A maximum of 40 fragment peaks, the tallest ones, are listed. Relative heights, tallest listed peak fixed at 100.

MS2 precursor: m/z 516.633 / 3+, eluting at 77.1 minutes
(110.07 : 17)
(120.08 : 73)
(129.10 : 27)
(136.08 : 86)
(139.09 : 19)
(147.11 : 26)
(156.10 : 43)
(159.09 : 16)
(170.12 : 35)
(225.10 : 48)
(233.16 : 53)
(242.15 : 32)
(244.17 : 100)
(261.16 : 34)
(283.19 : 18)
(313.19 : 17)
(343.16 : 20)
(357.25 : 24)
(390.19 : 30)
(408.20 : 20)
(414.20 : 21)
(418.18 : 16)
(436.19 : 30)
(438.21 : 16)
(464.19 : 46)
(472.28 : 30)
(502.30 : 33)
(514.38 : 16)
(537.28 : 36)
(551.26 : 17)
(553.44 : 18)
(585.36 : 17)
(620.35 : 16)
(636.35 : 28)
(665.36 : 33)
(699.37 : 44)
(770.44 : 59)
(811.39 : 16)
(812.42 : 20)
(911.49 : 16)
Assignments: 147.11 [y1 +K] | 244.17 [y2 +P] | 357.25 [y3 +L] | 472.28 [y4 +D] | 585.36 [y5 +I] | 770.44 [y7 +AN] | 261.16 [b2 +FI] | 502.30 [b4 +LQ] | 665.36 [b5 +Y] | 129.10 [y1-H2O] | 233.16 [a2] | 242.15 [internal-LQ] | 343.16 [internal-NID] | 414.20 [internal-ANID] | 120.08 [immonium F] | 136.08 [immonium Y]
Putative peptide: FILQYLANIDLPK
Reliability: 99%
Runners-up: none found
Elemental formula: C75H118N16O19 | Monoisotopic mass: 1546.8759 Da | Matched intensity: 53% | Neutral mass: 1546.877 Da | Order not shown by the fragments: F1-I2, L3-Q4, A7-N8
Probable co-eluting peptide: SHVNVVVIGHVDSGK/3 at m/z 516.28, with 438.21 [b4] | 537.28 [b5] | 636.35 [b6] | 812.42 [y8] | 911.49 [y9]

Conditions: Proteolytic enzyme: trypsin.